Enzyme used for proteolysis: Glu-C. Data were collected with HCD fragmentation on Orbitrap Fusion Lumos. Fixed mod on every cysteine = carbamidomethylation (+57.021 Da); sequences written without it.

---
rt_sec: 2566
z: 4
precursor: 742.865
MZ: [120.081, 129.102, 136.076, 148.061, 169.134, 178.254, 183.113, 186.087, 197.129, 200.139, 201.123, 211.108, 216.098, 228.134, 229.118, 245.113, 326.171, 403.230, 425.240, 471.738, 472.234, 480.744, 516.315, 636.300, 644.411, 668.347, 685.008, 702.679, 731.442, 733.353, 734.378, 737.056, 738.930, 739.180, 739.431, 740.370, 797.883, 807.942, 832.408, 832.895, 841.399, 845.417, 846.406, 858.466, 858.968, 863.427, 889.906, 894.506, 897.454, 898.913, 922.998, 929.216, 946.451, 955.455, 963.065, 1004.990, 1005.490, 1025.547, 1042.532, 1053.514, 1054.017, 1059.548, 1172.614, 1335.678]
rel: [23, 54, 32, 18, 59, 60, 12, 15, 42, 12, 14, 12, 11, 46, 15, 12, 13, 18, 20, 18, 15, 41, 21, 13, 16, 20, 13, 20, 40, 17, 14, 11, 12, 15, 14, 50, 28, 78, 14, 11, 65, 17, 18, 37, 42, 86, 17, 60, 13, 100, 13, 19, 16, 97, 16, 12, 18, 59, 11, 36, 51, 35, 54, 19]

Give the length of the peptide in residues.
The peptide has 25 residues.

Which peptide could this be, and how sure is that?
LNYKNTEPVLDSDGSYFMYSKLRVE
Estimated confidence: 0.99

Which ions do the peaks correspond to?
immonium F 120.081
immonium Y 136.076
y1 148.061
int(PV-CO) 169.134
int(PV) 197.129
a2 200.139
b2-NH3 211.108
int(NT) 216.098
b2 228.134
y2-H2O 229.118
int(EPV) 326.171
y3 403.230
int(PVLD) 425.240
b8-H2O++ 471.738
b8-NH3++ 472.234
b8++ 480.744
y4 516.315
y5 644.411
y10++ 668.347
y18+++ 702.679
y6 731.442
b6 734.378
y12++ 740.370
y13++ 797.883
y14++ 841.399
b7-H2O 845.417
b7-NH3 846.406
b7 863.427
y7 894.506
y16-H2O++ 946.451
y16++ 955.455
y17++ 1004.990
y17++ isotope 1005.490
y8 1025.547
y18++ 1053.514
y18++ isotope 1054.017
b9 1059.548
y10 1335.678